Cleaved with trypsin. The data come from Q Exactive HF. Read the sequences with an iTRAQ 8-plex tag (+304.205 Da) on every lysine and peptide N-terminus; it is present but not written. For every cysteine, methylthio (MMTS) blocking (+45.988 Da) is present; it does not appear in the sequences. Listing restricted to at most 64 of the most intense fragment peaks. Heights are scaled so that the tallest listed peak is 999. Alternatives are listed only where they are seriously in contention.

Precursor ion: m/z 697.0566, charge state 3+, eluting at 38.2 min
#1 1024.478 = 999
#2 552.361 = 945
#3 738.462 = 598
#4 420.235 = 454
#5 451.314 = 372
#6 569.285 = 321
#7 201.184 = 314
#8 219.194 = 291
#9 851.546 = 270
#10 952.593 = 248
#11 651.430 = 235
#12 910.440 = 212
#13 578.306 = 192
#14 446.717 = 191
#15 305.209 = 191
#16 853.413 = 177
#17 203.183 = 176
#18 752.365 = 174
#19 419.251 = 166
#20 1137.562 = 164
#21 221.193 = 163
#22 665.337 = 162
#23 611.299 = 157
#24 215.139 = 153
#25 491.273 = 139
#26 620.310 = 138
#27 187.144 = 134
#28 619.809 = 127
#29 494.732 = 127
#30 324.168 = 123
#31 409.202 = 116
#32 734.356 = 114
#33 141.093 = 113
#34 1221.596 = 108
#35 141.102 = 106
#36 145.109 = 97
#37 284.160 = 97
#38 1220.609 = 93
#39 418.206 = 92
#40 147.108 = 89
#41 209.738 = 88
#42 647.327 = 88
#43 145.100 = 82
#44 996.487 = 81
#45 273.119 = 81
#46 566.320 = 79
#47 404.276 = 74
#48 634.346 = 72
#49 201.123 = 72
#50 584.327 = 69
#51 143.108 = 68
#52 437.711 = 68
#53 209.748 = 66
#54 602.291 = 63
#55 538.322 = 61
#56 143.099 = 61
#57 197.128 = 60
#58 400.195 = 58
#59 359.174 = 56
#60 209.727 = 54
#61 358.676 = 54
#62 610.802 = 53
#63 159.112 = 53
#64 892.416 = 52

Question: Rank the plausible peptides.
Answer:
* N[+0.9840]ASSSTGNITLSVTK (98%)

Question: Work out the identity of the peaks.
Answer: [(451.314, "y1"), (552.361, "y2"), (651.430, "y3"), (738.462, "y4"), (851.546, "y5"), (952.593, "y6"), (420.235, "b1"), (491.273, "b2"), (578.306, "b3"), (665.337, "b4"), (752.365, "b5"), (853.413, "b6"), (910.440, "b7"), (1024.478, "b8"), (1137.562, "b9"), (647.327, "b4-H2O"), (734.356, "b5-H2O"), (892.416, "b7-H2O"), (1220.609, "b10-H2O"), (996.487, "a8"), (187.144, "internal IT-CO"), (197.128, "internal IT-H2O"), (201.123, "internal LS"), (215.139, "internal IT"), (273.119, "internal TGN"), (305.209, "whole tag")]

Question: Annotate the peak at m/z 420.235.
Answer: What appears at m/z 420.235 is b1, namely the first residue (N), charge 1+.